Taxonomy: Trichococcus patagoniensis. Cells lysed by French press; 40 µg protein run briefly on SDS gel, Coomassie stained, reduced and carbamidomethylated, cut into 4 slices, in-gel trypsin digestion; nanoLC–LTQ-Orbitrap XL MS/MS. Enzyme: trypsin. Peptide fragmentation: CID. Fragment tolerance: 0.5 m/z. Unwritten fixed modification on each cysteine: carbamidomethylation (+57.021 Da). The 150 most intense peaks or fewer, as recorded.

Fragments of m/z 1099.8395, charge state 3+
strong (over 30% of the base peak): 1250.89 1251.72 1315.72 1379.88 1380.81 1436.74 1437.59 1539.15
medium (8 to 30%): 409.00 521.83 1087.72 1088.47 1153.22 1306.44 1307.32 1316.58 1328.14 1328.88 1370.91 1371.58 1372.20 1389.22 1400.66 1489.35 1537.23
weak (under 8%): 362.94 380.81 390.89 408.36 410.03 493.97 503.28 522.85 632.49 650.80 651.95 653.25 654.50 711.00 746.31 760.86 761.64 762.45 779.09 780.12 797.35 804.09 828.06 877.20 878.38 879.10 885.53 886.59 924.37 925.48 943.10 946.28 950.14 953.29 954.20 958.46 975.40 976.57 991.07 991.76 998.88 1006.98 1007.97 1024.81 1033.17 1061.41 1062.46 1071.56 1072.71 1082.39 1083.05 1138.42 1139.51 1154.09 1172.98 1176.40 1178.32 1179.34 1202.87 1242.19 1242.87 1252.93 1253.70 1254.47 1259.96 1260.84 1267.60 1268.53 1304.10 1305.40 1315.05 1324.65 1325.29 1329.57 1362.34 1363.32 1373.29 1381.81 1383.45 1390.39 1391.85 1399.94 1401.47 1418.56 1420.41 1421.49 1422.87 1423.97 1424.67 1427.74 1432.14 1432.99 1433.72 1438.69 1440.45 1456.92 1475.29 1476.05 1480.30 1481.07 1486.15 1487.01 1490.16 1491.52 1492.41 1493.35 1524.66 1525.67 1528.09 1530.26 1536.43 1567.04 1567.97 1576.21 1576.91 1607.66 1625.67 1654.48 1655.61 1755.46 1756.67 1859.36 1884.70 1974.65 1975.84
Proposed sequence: QPTVIEEPVYEQETYADEDHYEESLVGK
Match confidence: almost certain
Chemical formula: C145H213N33O55
Mass error: +2.5 ppm
Intensity explained: 38%
Backbone bonds with an ion: 13 of 27
Source protein: Cell division protein FtsA (ftsA, A0A2T5IR26)
Protein positions: 416-443
Measured neutral mass: 3296.497 Da
Explained peaks: y5 (503.28), y6 (632.49), y14 2+ (828.06), y8 (924.37), y8 isotope (925.48), y17 2+ (1006.98), y18 2+ (1071.56), y19 2+ (1153.22), y21 2+ (1250.89), b11-H2O (1267.60), b11-H2O isotope (1268.53), y22-H2O 2+ (1306.44), y22 2+ (1315.72), y23-NH3 2+ or y23-H2O 2+ (1371.58), y23 2+ (1379.88), b23-H2O 2+ (1389.22), y24 2+ (1436.74), y25 2+ (1486.15), b25-H2O 2+ (1489.35), y13 (1491.52), y13 isotope (1492.41), b13-H2O (1524.66), b13-H2O isotope (1525.67), b26-H2O 2+ or b26-NH3 2+ (1539.15)